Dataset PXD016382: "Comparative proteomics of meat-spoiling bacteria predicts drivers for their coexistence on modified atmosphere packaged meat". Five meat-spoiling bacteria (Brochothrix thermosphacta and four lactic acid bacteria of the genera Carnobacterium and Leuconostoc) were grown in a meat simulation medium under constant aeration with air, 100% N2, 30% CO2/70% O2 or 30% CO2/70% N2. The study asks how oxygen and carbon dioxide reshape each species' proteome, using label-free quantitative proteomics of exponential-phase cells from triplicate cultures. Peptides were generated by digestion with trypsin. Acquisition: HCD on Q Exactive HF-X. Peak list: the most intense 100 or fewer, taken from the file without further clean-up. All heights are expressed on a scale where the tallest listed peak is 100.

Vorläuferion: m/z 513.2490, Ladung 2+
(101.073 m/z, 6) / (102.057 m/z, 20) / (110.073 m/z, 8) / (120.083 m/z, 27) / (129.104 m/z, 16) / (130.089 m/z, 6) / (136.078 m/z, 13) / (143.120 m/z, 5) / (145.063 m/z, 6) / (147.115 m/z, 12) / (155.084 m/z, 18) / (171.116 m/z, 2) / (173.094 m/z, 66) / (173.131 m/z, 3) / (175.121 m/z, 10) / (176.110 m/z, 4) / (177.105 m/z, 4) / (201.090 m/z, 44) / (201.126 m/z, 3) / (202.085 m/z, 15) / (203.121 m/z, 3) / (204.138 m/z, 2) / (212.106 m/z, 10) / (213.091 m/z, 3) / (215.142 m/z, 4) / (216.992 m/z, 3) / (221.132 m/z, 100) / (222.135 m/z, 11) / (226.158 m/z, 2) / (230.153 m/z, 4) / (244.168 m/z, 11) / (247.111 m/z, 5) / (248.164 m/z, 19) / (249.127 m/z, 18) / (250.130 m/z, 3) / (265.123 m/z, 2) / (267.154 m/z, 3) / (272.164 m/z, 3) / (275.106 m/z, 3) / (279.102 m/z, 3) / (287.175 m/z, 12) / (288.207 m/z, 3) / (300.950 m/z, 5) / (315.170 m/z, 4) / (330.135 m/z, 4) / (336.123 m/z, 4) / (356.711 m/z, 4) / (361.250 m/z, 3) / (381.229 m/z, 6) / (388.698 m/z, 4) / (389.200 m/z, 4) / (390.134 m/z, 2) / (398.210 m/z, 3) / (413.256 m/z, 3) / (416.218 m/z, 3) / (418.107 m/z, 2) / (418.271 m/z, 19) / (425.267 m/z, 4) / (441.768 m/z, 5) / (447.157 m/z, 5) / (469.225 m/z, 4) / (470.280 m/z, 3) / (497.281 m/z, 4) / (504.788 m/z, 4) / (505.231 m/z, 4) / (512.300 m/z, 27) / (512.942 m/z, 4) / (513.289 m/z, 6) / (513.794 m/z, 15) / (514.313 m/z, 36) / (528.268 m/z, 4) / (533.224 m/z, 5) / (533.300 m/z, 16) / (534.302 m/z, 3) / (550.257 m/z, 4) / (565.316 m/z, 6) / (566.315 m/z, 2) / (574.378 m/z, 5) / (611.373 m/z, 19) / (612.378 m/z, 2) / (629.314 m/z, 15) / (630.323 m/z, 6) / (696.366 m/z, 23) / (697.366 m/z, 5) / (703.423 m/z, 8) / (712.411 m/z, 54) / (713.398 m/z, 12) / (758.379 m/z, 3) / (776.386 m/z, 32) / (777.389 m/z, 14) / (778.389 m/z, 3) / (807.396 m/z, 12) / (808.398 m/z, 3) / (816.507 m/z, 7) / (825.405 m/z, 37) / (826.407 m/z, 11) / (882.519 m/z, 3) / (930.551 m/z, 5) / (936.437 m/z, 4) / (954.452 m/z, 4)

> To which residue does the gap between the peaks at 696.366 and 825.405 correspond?
It works out to 129.039, which fits glutamate (E) (residue mass 129.043).

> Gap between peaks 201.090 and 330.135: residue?
Between the peaks lies a gap of 129.045, matching glutamate (E), for which the residue mass is 129.043.

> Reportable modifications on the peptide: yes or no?
Negative.

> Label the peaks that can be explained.
147.115 y1+, 248.164 y2+, 361.250 y3+, 418.271 y4+, 533.300 y5+, 267.154 y5++, 696.366 y6+, 825.405 y7+, 954.452 y8+, 201.090 b2+, 330.135 b3+, 129.104 y1-H2O+, 130.089 y1-NH3+, 230.153 y2-H2O+, 201.126 y4-NH3++, 807.396 y7-H2O+, 936.437 y8-H2O+, 173.094 a2+, 272.164 int(GLT), 336.123 int(YDG), 102.057 imm E, 136.078 imm Y, 534.302 y5+ 13C, 697.366 y6+ 13C, 808.398 y7-H2O+ 13C, 826.407 y7+ 13C

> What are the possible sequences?
AEEYDGLTK, 0.99
Likely co-fragmented peptide: TFFTM(ox)HPK, charge 2, m/z 512.76; its peaks: 244.168 y2+, 249.127 b2+, 381.229 y3+, 528.268 y4+, 629.314 y5+, 776.386 y6+